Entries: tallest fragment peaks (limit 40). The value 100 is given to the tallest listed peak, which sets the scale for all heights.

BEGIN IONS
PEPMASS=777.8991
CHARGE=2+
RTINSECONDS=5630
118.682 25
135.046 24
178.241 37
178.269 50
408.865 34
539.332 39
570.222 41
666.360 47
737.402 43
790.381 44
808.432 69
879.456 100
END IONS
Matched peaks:
y_6+	666.360
y_7+ +A	737.402
y_8+ +A	808.432
y_9+ +A	879.456
First choice: IGSGFDVAAAAYGSIR
P(correct): 90%
PTMs: none; Elemental formula: C69H107N19O22; Calculated mass: 1553.7838 Da; Precursor mass error: -0.1 ppm; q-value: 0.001

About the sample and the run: Experimental condition: organism: Saccharomyces cerevisiae. The digesting enzyme was trypsin. The method of fragmentation was HCD.